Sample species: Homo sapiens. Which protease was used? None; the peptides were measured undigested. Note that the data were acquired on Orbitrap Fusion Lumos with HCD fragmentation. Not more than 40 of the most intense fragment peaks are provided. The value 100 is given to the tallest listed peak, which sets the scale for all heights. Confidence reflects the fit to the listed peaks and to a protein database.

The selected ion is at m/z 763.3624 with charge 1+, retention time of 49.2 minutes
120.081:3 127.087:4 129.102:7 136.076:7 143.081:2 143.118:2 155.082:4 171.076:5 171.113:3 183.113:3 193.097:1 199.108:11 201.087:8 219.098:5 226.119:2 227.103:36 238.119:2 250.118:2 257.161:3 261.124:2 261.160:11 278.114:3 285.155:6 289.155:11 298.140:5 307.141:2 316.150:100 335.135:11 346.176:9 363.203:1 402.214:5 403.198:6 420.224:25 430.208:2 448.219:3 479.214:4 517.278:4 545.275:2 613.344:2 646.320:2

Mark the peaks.
219.10 [y2 +EA]; 316.15 [y3 +P]; 479.21 [y4 +Y]; 171.11 [b2 +GL]; 285.16 [b4 +GG]; 448.22 [b5 +Y]; 545.28 [b6 +P]; 201.09 [y2-H2O]; 298.14 [y3-H2O]; 430.21 [b5-H2O]; 143.12 [a2]; 257.16 [a4]; 420.22 [a5]; 517.28 [a6]; 199.11 [int(PE-CO)]; 227.10 [int(PE)]; 261.12 [int(YP)]; 278.11 [int(GGY)]; 136.08 [immonium Y]

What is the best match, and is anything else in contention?
GLGGYPEA
Match probability: 0.98

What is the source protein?
Carbamoyl-phosphate synthase [ammonia], mitochondrial (CPS1, P31327), residues 76 to 83.

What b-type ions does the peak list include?
b2, b4, b5 and b6.